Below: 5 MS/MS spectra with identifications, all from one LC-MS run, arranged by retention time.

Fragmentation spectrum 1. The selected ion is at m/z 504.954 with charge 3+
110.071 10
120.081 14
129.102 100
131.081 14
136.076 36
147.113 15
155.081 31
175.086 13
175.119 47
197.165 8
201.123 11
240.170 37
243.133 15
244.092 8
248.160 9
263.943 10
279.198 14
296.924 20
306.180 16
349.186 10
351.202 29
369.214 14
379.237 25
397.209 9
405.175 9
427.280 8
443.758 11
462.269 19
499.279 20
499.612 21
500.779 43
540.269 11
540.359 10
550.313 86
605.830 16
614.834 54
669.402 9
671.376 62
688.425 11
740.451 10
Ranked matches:
- [Carbamyl]-KLEVNEAELLRR (prob. 0.99)
Peak assignments:
110.071 10 ?
120.081 14 ?
129.102 100 ?
131.081 14 ?
136.076 36 ?
147.113 15 ?
155.081 31 ?
175.086 13 ?
175.119 47 y1
197.165 8 ?
201.123 11 ?
240.170 37 ?
243.133 15 int LE
244.092 8 int NE
248.160 9 ?
263.943 10 ?
279.198 14 y4++
296.924 20 ?
306.180 16 ?
349.186 10 ?
351.202 29 ?
369.214 14 ?
379.237 25 y6++
397.209 9 b3-NH3
405.175 9 ?
427.280 8 y3-NH3
443.758 11 y7++
462.269 19 ?
499.279 20 precursor-NH3+++
499.612 21 precursor-NH3+++ isotope
500.779 43 y8++
540.269 11 ?
540.359 10 y4-NH3
550.313 86 y9++
605.830 16 y10-H2O++
614.834 54 y10++
669.402 9 y5-NH3
671.376 62 y11++
688.425 11 ?
740.451 10 ?

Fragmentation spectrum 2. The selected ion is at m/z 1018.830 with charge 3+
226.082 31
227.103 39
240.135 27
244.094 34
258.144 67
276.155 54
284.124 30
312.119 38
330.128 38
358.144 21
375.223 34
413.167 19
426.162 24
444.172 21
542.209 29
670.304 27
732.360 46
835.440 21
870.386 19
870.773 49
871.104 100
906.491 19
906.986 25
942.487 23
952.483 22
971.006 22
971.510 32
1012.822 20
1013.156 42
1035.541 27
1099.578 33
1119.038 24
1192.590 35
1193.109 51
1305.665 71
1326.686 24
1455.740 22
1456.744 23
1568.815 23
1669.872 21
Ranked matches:
- EAENPEGEEKEAATLEVERPLPMEVEK at M+1 (prob. 0.90)
Peak assignments:
226.082 31 int EN-H2O
227.103 39 int PE
240.135 27 ?
244.094 34 int EN
258.144 67 y2-H2O
276.155 54 y2
284.124 30 int PEG
312.119 38 b3-H2O
330.128 38 b3
358.144 21 int PME
375.223 34 y3
413.167 19 int PEGE
426.162 24 b4-H2O
444.172 21 b4
542.209 29 int PEGEE
670.304 27 int PEGEEK
732.360 46 y6
835.440 21 y14++
870.386 19 ?
870.773 49 ?
871.104 100 ?
906.491 19 y16++
906.986 25 y16++ isotope
942.487 23 y8
952.483 22 ?
971.006 22 y17++
971.510 32 y17++ isotope
1012.822 20 precursor-NH3+++
1013.156 42 precursor-NH3+++ isotope
1035.541 27 ?
1099.578 33 y19++
1119.038 24 ?
1192.590 35 y21++
1193.109 51 ?
1305.665 71 y23++
1326.686 24 y11
1455.740 22 y12
1456.744 23 y12 isotope
1568.815 23 y13
1669.872 21 y14

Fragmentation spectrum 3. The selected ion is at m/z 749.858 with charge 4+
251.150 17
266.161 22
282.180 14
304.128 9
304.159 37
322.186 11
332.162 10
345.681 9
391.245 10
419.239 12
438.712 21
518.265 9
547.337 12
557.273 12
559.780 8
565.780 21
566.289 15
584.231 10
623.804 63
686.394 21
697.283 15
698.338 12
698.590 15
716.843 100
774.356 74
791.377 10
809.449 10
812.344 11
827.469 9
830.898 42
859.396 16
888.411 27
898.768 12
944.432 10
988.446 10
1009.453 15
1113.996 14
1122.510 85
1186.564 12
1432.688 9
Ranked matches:
- [Carbamyl]-YPALHKPENQDIDWGALEGETREER (prob. 0.99)
Peak assignments:
251.150 17 int LH
266.161 22 int HK
282.180 14 int PAL
304.128 9 b2
304.159 37 y2
322.186 11 int ALH
332.162 10 ?
345.681 9 y5++
391.245 10 ?
419.239 12 int PALH
438.712 21 y7++
518.265 9 ?
547.337 12 int PALHK
557.273 12 ?
559.780 8 y9++
565.780 21 ?
566.289 15 ?
584.231 10 int PENQD
623.804 63 y11++
686.394 21 ?
697.283 15 ?
698.338 12 y24++++
698.590 15 y24++++ isotope
716.843 100 y12++
774.356 74 y13++
791.377 10 y20+++
809.449 10 ?
812.344 11 ?
827.469 9 ?
830.898 42 y14++
859.396 16 y7-NH3
888.411 27 y15++
898.768 12 ?
944.432 10 ?
988.446 10 ?
1009.453 15 y17++
1113.996 14 y19-NH3++
1122.510 85 y19++
1186.564 12 y20++
1432.688 9 y12

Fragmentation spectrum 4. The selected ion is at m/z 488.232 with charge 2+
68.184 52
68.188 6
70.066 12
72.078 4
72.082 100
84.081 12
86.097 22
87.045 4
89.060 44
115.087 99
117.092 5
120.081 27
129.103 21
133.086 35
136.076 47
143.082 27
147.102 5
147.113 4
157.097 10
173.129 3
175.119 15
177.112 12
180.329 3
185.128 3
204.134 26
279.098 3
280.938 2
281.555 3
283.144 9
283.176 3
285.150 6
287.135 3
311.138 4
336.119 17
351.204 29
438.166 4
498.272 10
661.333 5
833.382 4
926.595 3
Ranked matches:
- [Carbamyl]-VGDYFFGK (prob. 0.99)
Peak assignments:
68.184 52 ?
68.188 6 ?
70.066 12 ?
72.078 4 ?
72.082 100 Imm-V
84.081 12 Imm-K-NH3
86.097 22 ?
87.045 4 ?
89.060 44 ?
115.087 99 a1
117.092 5 ?
120.081 27 Imm-F
129.103 21 y1-H2O
133.086 35 ?
136.076 47 Imm-Y
143.082 27 b1
147.102 5 ?
147.113 4 y1
157.097 10 ?
173.129 3 ?
175.119 15 ?
177.112 12 ?
180.329 3 ?
185.128 3 ?
204.134 26 y2
279.098 3 int DY
280.938 2 ?
281.555 3 ?
283.144 9 int YF-CO
283.176 3 ?
285.150 6 ?
287.135 3 a3
311.138 4 int YF
336.119 17 int GDY
351.204 29 y3
438.166 4 ?
498.272 10 y4
661.333 5 y5
833.382 4 y7
926.595 3 ?

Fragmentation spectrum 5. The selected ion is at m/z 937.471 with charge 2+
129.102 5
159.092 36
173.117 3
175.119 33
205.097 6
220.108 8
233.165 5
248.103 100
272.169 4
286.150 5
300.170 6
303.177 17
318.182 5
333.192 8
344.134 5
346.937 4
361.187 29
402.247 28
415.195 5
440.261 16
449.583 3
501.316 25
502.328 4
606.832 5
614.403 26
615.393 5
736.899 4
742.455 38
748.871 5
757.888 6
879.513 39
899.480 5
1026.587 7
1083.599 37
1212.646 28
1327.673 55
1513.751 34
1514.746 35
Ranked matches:
- [Carbamyl]-GFLWDEGFHQLVVQR (prob. 0.99)
Peak assignments:
129.102 5 ?
159.092 36 Imm-W
173.117 3 ?
175.119 33 y1
205.097 6 int GF
220.108 8 a2
233.165 5 ?
248.103 100 b2
272.169 4 ?
286.150 5 y2-NH3
300.170 6 int LW
303.177 17 y2
318.182 5 ?
333.192 8 a3
344.134 5 ?
346.937 4 ?
361.187 29 b3
402.247 28 y3
415.195 5 int LWD
440.261 16 y7++
449.583 3 ?
501.316 25 y4
502.328 4 ?
606.832 5 y10++
614.403 26 y5
615.393 5 ?
736.899 4 ?
742.455 38 y6
748.871 5 y12-NH3++
757.888 6 ?
879.513 39 y7
899.480 5 ?
1026.587 7 y8
1083.599 37 y9
1212.646 28 y10
1327.673 55 y11
1513.751 34 y12
1514.746 35 y12 isotope

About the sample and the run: The sample material stems from Homo sapiens. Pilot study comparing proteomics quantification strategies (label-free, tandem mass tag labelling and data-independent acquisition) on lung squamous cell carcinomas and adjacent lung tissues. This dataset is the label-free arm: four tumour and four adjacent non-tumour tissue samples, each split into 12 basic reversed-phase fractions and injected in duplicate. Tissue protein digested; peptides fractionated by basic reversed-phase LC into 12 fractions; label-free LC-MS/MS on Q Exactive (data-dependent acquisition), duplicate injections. Sample details: material: lung tissue; clinical group: lung squamous cell carcinoma tumor; method: label-free LC-MS/MS, Q Exactive, basic reversed-phase fractionation; fraction: bRPLC fraction 12. Digest: trypsin. Fragmentation used: HCD.